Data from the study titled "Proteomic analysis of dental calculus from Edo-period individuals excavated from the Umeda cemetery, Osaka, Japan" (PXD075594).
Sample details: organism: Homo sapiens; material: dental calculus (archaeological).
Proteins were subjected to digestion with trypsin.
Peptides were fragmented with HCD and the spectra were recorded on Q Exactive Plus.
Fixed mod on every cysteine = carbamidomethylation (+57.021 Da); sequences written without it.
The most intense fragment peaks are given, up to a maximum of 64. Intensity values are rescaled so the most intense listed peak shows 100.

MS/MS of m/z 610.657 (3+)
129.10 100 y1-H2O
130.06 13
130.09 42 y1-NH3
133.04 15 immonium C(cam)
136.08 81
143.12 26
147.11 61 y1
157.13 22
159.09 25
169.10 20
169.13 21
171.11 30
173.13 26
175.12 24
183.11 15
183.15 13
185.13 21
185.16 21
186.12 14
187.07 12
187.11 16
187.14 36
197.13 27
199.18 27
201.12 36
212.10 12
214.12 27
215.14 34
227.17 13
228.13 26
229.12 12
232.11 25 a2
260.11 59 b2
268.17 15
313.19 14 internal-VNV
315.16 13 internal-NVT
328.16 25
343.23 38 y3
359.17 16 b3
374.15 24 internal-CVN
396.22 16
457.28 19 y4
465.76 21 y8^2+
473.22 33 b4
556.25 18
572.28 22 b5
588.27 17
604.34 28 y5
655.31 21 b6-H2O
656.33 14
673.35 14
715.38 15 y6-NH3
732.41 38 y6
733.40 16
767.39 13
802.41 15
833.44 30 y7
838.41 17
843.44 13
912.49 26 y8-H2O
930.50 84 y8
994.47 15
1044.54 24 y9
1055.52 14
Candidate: VCVNVTINPTQFNPVK (99%)
Chemical formula: C81H132N22O24S | Matched intensity: 47% | Cleavages seen: 12 of 15 | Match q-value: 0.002 | Order taken from the database: V1-C2, T6-I7, P14-V15